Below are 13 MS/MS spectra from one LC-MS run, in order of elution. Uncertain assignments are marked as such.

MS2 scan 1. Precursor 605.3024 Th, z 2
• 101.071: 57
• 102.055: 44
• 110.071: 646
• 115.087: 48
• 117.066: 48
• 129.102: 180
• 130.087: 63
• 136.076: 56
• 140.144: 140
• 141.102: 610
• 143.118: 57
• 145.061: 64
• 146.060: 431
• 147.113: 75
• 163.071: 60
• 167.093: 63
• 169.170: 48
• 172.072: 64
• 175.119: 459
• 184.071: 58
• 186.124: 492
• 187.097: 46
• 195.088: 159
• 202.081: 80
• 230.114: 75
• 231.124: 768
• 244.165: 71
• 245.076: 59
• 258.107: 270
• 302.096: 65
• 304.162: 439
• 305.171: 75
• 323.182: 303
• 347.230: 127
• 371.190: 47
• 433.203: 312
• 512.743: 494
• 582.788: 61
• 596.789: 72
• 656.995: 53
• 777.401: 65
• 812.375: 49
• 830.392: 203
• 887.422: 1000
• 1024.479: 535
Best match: (cam)-KHGGPKDEER
Match probability: 0.75
Next best: K(cam)HGGPKDEER, 0.15
The doubt is over which residue is modified.
Ion assignments for the first candidate:
887.422 → y8
110.071 → imm(H)
1024.479 → y9
512.743 → y9²⁺
186.124 → b1
175.119 → y1
304.162 → y2
433.203 → y3
323.182 → b2
830.392 → y7
195.088 → int(HG)
305.171 → b2-H2O
596.789 → parent-NH3²⁺
777.401 → b7
167.093 → int(HG-CO)
245.076 → int(DE)
102.055 → imm(E)

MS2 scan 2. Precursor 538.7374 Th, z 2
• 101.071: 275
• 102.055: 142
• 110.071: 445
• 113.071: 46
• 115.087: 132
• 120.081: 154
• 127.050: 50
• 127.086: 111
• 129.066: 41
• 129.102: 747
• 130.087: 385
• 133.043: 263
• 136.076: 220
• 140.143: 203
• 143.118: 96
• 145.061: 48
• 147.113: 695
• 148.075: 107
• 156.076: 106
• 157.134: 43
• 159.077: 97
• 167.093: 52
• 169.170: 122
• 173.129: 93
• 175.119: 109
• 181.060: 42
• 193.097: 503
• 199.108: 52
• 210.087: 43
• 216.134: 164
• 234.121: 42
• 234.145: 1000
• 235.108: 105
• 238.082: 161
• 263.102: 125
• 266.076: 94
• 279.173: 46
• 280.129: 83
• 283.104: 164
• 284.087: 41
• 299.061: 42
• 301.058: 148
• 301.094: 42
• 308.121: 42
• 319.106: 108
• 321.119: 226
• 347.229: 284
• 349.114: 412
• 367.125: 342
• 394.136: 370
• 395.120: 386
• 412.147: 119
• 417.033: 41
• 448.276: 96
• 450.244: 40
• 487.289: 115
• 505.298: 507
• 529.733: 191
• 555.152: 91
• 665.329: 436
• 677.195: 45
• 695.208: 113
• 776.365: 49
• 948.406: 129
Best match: QD(-h2o)GEC(cam)GTLSK
Match probability: 0.45
Next best: QDGE(-h2o)C(cam)GTLSK, 0.45
The doubt is over which residue is modified.
Ion assignments for the first candidate:
234.145 → y2
129.102 → y1-H2O
147.113 → y1
505.298 → y5
665.329 → y6
395.120 → b4-NH3
130.087 → y1-NH3
394.136 → b4-H2O
347.229 → y3
101.071 → a1
133.043 → imm(C(cam))
529.733 → parent-H2O²⁺
216.134 → y2-H2O
283.104 → b3
102.055 → imm(E)
948.406 → y9
412.147 → b4
487.289 → y5-H2O
319.106 → int(C(cam)GT)
159.077 → int(GT)
448.276 → y4
266.076 → b3-NH3
555.152 → b5-NH3
776.365 → y7-H2O
301.094 → int(C(cam)GT-H2O)
284.087 → int(D(-h2o)GE)

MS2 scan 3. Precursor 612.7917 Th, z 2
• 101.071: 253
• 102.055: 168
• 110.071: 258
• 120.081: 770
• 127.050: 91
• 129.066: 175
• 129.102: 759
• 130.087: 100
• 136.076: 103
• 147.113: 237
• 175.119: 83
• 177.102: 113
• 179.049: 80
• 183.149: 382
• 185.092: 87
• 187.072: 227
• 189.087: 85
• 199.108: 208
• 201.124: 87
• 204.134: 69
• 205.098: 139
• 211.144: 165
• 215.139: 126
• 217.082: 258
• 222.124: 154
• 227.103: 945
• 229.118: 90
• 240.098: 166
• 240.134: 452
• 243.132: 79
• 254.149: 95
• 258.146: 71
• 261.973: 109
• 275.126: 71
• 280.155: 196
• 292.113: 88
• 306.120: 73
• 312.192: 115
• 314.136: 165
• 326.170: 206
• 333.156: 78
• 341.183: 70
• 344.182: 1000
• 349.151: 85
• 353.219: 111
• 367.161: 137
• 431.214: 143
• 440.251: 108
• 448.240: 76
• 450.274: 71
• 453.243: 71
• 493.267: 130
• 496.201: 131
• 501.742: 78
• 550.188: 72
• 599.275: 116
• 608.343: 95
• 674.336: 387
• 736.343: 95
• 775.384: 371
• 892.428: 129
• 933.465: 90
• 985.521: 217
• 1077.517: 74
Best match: FGQGVHHGLSEG
Match probability: 0.75
Ion assignments:
120.081 → imm(F)
110.071 → imm(H)
101.071 → imm(Q)
187.072 → y2-H2O
102.055 → imm(E)
205.098 → b2
892.428 → y9
599.275 → y6
177.102 → a2
736.343 → y7
933.465 → b9
292.113 → y3
501.742 → b10-H2O²⁺
333.156 → b3
1077.517 → y11

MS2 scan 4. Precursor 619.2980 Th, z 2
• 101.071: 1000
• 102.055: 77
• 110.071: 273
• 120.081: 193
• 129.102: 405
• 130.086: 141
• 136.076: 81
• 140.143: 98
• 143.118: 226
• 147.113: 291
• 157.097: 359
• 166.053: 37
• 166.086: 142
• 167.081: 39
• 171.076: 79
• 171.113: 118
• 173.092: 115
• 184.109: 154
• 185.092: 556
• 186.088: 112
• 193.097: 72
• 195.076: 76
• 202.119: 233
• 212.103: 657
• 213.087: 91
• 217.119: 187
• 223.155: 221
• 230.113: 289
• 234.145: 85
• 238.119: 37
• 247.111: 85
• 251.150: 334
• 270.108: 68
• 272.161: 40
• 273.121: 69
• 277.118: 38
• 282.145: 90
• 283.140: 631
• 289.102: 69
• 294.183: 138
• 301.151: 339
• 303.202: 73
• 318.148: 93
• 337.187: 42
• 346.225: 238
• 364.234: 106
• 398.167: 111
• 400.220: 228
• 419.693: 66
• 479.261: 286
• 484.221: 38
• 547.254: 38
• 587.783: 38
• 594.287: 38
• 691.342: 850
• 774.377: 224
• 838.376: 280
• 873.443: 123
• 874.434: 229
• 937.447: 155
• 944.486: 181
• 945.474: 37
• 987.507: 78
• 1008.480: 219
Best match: (cam)-ATAVM(ox)PDGQFK
Match probability: 0.70
Ion assignments:
101.071 → a1
691.342 → y6
212.103 → b2-H2O
283.140 → b3-H2O
185.092 → int(PD-CO)
129.102 → y1-H2O
301.151 → b3
147.113 → y1
230.113 → b2
479.261 → y4
838.376 → y7
202.119 → a2
400.220 → b4
143.118 → int(AV-CO)
774.377 → y7-CH4SO
1008.480 → y9
120.081 → imm(F)
944.486 → y9-CH4SO
937.447 → y8
130.086 → y1-NH3
294.183 → y2
873.443 → y8-CH4SO
171.113 → int(AV)
173.092 → int(TA)
186.088 → int(GQ)
398.167 → int(PDGQ)
318.148 → int(AVM(ox))
213.087 → int(PD)
247.111 → int(VM(ox))
270.108 → int(PDG)
419.693 → y7²⁺
272.161 → int(TAV)
594.287 → y5
547.254 → b5

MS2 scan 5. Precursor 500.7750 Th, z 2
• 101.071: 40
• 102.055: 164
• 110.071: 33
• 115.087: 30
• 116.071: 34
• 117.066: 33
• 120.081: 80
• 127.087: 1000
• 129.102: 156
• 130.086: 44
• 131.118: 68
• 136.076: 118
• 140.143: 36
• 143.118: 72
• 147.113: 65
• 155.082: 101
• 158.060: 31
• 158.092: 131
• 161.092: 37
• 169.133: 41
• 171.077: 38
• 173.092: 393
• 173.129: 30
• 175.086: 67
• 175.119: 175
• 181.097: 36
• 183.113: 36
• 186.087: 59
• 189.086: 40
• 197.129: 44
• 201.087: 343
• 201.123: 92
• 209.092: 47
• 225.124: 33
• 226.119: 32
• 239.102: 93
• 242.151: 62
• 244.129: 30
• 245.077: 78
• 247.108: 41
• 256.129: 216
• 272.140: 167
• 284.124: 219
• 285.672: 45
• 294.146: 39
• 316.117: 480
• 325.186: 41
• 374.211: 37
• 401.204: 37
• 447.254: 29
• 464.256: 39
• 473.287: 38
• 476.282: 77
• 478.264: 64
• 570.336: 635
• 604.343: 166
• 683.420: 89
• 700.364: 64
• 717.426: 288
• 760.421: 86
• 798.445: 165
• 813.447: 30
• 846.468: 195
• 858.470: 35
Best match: AEDLPVQAR selected as M+2
Match probability: 0.90
PTMs: none; Monoisotopic mass: 997.5193 Da; Cleavages seen: 6 of 8
Ion assignments:
570.336 → y5
316.117 → b3
173.092 → a2
201.087 → b2
175.119 → y1
798.445 → y7
102.055 → imm(E)
158.092 → y1-NH3
683.420 → y6
285.672 → y5²⁺
325.186 → int(PVQ)
101.071 → imm(Q)
473.287 → y4
374.211 → y3

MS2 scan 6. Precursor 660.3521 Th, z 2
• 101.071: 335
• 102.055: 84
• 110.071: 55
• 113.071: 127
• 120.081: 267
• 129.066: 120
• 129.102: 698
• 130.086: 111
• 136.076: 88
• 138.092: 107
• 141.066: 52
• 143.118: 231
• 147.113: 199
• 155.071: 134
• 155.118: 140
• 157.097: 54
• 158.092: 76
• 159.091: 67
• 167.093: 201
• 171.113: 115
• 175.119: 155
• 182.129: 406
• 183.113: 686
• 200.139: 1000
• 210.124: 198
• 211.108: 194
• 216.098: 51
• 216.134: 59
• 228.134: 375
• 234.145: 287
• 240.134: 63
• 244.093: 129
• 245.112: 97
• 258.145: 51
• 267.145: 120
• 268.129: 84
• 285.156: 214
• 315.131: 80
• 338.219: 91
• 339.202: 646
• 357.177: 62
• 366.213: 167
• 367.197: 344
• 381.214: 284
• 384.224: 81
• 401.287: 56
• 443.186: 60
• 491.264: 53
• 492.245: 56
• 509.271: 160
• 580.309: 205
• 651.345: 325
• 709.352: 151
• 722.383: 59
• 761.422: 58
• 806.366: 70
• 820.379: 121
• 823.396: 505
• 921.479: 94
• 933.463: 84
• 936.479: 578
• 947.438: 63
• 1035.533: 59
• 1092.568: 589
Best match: QVGVINEAQFSK
Match probability: 0.99
PTMs: none; Monoisotopic mass: 1318.6881 Da; Cleavages seen: 10 of 11; Termini: one end was not made by the enzyme
Ion assignments:
200.139 → a2
129.102 → y1-H2O
1092.568 → y10
936.479 → y8
823.396 → y7
228.134 → b2
367.197 → b4-NH3
101.071 → a1
651.345 → parent-H2O²⁺
234.145 → y2
381.214 → y3
120.081 → imm(F)
285.156 → b3
580.309 → y5
147.113 → y1
210.124 → b2-H2O
211.108 → b2-NH3
366.213 → b4-H2O
509.271 → y4
709.352 → y6
244.093 → int(NE)
267.145 → b3-H2O
130.086 → y1-NH3
921.479 → b9-H2O
102.055 → imm(E)
268.129 → b3-NH3
384.224 → b4
315.131 → int(NEA)
806.366 → y7-NH3
357.177 → int(INE)
443.186 → int(NEAQ)
722.383 → b7-H2O
216.134 → y2-H2O
492.245 → y4-NH3
157.097 → int(VG)
491.264 → y4-H2O
216.098 → int(NE-CO)

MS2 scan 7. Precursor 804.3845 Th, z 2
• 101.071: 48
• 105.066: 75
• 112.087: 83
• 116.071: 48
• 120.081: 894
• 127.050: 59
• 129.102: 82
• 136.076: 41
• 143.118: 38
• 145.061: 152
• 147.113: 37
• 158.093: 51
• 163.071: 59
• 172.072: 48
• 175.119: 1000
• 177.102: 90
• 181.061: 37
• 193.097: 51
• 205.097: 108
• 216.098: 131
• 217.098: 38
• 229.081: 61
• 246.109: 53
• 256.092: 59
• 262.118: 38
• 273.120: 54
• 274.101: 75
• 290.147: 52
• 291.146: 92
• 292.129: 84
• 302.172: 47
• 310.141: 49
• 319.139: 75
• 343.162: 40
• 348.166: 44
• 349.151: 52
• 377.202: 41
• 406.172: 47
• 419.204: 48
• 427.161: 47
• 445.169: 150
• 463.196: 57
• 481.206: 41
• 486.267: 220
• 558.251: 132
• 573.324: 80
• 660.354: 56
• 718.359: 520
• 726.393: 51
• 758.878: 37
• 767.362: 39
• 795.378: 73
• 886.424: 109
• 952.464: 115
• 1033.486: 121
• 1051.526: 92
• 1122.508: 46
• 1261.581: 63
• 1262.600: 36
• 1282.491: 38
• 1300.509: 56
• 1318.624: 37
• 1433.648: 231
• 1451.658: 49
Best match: (cam)-DTGNLFC(cam)TRPVDR
Match probability: 0.85
PTMs: carbamidomethylation on the N-terminus and carbamidomethylation on C7; Monoisotopic mass: 1606.7522 Da; Cleavages seen: 7 of 12
Ion assignments:
175.119 → y1
120.081 → imm(F)
718.359 → y12²⁺
1433.648 → b12
486.267 → y4
145.061 → a1
445.169 → b4
558.251 → b5
1033.486 → y8-NH3
886.424 → y7-NH3
112.087 → imm(R-NH3)
274.101 → b2
795.378 → parent-H2O²⁺
256.092 → b2-H2O
273.120 → y2-NH3
246.109 → a2
290.147 → y2
158.093 → y1-NH3
726.393 → y6-NH3
172.072 → int(GN)
427.161 → b4-H2O
1122.508 → b9
1318.624 → b11

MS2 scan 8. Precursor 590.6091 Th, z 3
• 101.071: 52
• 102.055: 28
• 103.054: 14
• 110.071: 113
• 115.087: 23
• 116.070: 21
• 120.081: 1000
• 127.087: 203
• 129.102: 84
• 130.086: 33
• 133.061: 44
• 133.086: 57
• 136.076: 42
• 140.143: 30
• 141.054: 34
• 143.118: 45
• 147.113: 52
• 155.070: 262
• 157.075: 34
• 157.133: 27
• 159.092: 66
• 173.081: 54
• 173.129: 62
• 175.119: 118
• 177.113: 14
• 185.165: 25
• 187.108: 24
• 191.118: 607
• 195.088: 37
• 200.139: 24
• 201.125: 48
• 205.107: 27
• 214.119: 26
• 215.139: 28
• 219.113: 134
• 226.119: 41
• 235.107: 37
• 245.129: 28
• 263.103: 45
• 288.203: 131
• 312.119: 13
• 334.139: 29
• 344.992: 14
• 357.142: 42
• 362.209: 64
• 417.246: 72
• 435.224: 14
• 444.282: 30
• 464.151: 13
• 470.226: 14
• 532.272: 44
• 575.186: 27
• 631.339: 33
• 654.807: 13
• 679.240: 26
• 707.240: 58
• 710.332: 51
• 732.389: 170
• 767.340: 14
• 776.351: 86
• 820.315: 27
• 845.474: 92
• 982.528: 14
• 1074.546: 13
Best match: AFDQD(-h2o)GDGHITVDELR
Match probability: 0.45
Next best: AFDQDGD(-h2o)GHITVDELR, 0.45
The doubt is over which residue is modified.
Ion assignments for the first candidate:
120.081 → imm(F)
191.118 → a2
732.389 → y6
219.113 → b2
288.203 → y2
175.119 → y1
110.071 → imm(H)
845.474 → y7
776.351 → y14²⁺
417.246 → y3
173.129 → int(TV-CO)
101.071 → imm(Q)
710.332 → y13-NH3²⁺
201.125 → int(TV)
263.103 → int(FD)
532.272 → y4
195.088 → int(GH)
235.107 → int(FD-CO)
631.339 → y5
334.139 → b3
215.139 → int(IT)
102.055 → imm(E)
767.340 → y14-H2O²⁺
982.528 → y8
654.807 → y12²⁺

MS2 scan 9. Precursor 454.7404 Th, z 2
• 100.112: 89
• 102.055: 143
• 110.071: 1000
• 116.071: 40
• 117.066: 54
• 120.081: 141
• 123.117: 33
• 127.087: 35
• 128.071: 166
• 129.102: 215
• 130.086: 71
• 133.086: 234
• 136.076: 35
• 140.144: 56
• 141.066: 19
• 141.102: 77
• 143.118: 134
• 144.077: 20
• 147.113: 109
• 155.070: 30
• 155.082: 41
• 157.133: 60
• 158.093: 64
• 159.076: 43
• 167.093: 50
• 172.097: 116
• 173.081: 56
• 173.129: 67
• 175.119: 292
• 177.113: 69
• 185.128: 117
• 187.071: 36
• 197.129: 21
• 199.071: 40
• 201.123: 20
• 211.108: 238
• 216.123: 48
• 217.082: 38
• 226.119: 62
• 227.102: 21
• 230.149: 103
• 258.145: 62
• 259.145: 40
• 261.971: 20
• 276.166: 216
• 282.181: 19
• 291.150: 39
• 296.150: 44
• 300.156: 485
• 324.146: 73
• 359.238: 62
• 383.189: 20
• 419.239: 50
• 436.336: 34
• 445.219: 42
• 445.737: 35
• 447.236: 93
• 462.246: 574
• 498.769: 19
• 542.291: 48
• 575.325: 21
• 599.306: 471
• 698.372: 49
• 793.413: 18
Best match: ID(-h2o)VHWTR
Match probability: 0.90
PTMs: dehydration on D2; Monoisotopic mass: 907.4664 Da; Cleavages seen: 5 of 6
Ion assignments:
110.071 → imm(H)
462.246 → y3
300.156 → y4²⁺
599.306 → y4
175.119 → y1
211.108 → b2
276.166 → y2
447.236 → b4
324.146 → int(HW)
158.093 → y1-NH3
419.239 → a4
698.372 → y5
296.150 → int(HW-CO)
445.219 → y3-NH3
291.150 → y4-H2O²⁺
445.737 → parent-H2O²⁺
282.181 → a3

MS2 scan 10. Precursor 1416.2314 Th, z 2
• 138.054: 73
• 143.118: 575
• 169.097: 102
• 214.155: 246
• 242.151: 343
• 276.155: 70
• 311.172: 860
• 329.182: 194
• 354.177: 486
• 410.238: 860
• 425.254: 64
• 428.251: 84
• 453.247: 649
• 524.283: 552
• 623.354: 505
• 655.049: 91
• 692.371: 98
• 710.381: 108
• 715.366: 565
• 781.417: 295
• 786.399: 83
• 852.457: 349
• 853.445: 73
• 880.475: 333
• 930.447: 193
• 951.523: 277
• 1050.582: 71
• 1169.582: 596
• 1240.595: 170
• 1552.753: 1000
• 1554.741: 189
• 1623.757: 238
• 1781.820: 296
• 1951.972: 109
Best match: (cam)-LASVPAGGAVAVSAAPGSAAPAAGSAPAAAEEK
Match probability: 0.40
Ion assignments:
1552.753 → y18
311.172 → b3-H2O
410.238 → b4-H2O
453.247 → int(PAGGAV)
1169.582 → y13
143.118 → a1
715.366 → y7
354.177 → int(PAGGA)
242.151 → b2
880.475 → b10
781.417 → b9
951.523 → b11
214.155 → a2
329.182 → b3
930.447 → y10
1240.595 → y14
1951.972 → y23
710.381 → b8
169.097 → int(PA)
692.371 → b8-H2O
428.251 → b4
786.399 → y8
1050.582 → b12
276.155 → y2

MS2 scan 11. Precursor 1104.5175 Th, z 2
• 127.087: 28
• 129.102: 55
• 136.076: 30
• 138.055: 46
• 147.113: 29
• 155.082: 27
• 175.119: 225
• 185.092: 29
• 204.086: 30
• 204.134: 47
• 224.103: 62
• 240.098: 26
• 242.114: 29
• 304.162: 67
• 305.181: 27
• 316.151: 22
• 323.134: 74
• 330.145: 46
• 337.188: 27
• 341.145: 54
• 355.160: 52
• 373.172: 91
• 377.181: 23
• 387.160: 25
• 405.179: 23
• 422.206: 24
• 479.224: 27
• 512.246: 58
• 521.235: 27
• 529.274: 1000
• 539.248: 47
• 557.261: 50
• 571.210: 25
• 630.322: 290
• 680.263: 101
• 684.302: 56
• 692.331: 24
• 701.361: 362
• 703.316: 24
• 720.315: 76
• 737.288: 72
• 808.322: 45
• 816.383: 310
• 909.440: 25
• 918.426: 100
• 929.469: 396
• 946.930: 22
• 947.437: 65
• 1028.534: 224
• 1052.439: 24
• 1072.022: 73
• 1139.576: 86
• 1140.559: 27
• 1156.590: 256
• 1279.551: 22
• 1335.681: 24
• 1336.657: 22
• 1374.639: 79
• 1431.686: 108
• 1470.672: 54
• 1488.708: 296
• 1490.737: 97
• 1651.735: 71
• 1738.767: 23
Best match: SDLGPSYGGW(diox)QVLDATPQER
Match probability: 0.90
PTMs: dioxidation on W10; Monoisotopic mass: 2207.0131 Da; Cleavages seen: 15 of 19
Ion assignments:
529.274 → y4
929.469 → y8
701.361 → y6
816.383 → y7
1488.708 → y13
630.322 → y5
1156.590 → y10
175.119 → y1
1028.534 → y9
1431.686 → y12
680.263 → int(PSYGGW(diox))
918.426 → y16²⁺
373.172 → b4
1139.576 → y10-NH3
1374.639 → y11
720.315 → b7
304.162 → y2
224.103 → int(GPS-H2O)
512.246 → y4-NH3
1470.672 → y13-H2O
355.160 → b4-H2O
557.261 → b6
539.248 → b6-H2O
136.076 → imm(Y)
185.092 → int(PS)
242.114 → int(GPS)
127.087 → int(GP-CO)
155.082 → int(GP)
909.440 → y16-H2O²⁺
1052.439 → b10
405.179 → int(GPSY)
946.930 → y17²⁺
1279.551 → b12
316.151 → b3

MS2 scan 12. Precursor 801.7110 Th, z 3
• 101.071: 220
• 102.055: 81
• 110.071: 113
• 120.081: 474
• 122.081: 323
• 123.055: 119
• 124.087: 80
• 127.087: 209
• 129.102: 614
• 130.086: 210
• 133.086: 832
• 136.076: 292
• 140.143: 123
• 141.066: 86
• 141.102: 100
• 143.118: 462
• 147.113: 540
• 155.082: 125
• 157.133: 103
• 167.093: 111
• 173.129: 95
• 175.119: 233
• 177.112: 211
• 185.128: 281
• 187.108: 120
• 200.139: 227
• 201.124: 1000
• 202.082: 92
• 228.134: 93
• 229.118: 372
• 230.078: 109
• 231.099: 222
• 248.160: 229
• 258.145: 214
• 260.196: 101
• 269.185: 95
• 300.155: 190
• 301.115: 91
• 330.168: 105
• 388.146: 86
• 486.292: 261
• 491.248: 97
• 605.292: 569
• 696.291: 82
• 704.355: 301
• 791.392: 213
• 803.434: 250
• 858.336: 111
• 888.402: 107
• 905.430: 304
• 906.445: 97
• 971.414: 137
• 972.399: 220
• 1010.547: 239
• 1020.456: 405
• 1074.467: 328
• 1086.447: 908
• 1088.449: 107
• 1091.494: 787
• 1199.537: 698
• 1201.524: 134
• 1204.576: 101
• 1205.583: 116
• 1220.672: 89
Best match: DLTDGH(cam)FENILADNSVNDQTK
Match probability: 0.65
Next best: DLTD(cam)GHFENILADNSVNDQTK, 0.05
The doubt is over which residue is modified.
Ion assignments for the first candidate:
201.124 → a2
1086.447 → b9
1091.494 → y10
1199.537 → b10
129.102 → y1-H2O
605.292 → y5
147.113 → y1
120.081 → imm(F)
1020.456 → y9
229.118 → b2
1074.467 → y10-NH3
905.430 → y8
704.355 → y6
185.128 → int(LA)
248.160 → y2
200.139 → int(NI-CO)
101.071 → imm(Q)
972.399 → b8
791.392 → y7
130.086 → y1-NH3
300.155 → int(LAD)
187.108 → int(SV)
1205.583 → y11 13C
110.071 → imm(H)
230.078 → int(DN)
888.402 → y8-NH3
330.168 → b3
157.133 → int(LA-CO)
1204.576 → y11
491.248 → y4
228.134 → int(NI)
202.082 → int(NS)
301.115 → int(ADN)
388.146 → int(ADNS)
696.291 → b6
102.055 → imm(E)

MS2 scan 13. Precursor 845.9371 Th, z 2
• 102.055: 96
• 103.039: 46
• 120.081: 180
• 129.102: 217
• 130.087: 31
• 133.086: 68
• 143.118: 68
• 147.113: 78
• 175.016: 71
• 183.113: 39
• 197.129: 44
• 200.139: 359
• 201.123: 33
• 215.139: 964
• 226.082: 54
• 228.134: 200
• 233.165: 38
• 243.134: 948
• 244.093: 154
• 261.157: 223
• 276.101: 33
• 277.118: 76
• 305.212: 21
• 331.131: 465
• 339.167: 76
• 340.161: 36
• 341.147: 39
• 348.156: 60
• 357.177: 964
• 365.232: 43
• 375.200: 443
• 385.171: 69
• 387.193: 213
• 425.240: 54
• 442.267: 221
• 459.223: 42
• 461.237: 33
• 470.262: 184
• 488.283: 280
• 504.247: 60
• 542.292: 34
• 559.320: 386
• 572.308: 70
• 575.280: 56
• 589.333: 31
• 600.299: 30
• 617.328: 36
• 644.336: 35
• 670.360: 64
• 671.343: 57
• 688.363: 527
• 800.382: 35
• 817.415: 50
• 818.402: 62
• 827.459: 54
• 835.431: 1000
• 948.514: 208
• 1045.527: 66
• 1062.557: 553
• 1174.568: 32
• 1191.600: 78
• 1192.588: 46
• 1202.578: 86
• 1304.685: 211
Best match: (cam)-GEIFELKAELNNEK
Match probability: 0.20
Next best: GE(cam)IFELKAELNNEK, 0.05
The doubt is over which residue is modified.
Ion assignments for the first candidate:
357.177 → b3
129.102 → y1-H2O
120.081 → imm(F)
244.093 → b2
102.055 → imm(E)
147.113 → y1
339.167 → b3-H2O
504.247 → b4
226.082 → b2-H2O
817.415 → y7
617.328 → y5
800.382 → y7-NH3
130.087 → y1-NH3
600.299 → y5-NH3

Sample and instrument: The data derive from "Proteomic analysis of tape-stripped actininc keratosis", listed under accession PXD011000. The sample was taken from Homo sapiens. Sample conditions: material: skin stratum corneum (tape strip); clinical group: actinic keratosis lesion. Proteins were cut into peptides with trypsin. How were the spectra acquired? On Q Exactive, using HCD.